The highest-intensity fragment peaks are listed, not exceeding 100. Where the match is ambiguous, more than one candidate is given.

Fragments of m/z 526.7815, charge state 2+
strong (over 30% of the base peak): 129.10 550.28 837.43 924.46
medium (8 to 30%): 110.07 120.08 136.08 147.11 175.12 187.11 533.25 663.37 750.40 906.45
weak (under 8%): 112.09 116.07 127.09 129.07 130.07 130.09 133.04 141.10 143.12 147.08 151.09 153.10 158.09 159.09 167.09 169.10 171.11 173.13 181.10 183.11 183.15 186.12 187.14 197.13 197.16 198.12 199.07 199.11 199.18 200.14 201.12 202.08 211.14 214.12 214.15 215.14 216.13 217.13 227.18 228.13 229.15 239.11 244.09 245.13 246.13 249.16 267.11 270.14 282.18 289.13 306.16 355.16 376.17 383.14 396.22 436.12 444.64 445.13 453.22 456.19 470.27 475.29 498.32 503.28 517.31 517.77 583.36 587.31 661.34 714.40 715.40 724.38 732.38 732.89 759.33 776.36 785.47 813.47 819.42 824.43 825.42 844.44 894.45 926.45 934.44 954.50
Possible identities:
1) KSSSLPFMR	99%
Chemical formula: C46H77N13O13S | Bonds covered: 8 of 8 | Taxon: Bos taurus
Assignments: 112.09 = imm(R-NH3) | 120.08 = imm(F) | 158.09 = y1-NH3 | 173.13 = int. SL-CO | 175.12 = y1 | 183.11 = int. SL-H2O | 183.15 = int. LP-CO | 198.12 = b2-H2O | 199.11 = b2-NH3 | 201.12 = int. SL | 211.14 = int. LP | 216.13 = b2 | 217.13 = int. PF-CO | 245.13 = int. PF | 289.13 = y2-NH3 | 306.16 = y2 | 376.17 = int. PFM | 453.22 = y3 | 475.29 = a5 | 503.28 = b5 | 517.77 = parent-H2O^2 | 533.25 = y4-NH3 | 550.28 = y4 | 663.37 = y5 | 732.38 = y6-H2O | 750.40 = y6 | 819.42 = y7-H2O | 837.43 = y7 | 906.45 = y8-H2O | 924.46 = y8

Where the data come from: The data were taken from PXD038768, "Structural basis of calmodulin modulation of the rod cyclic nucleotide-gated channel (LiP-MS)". This sample is of Bos taurus origin. Sample details: material: rod outer segment membranes. The digestion used trypsin. Acquisition: HCD on Orbitrap Exploris 480.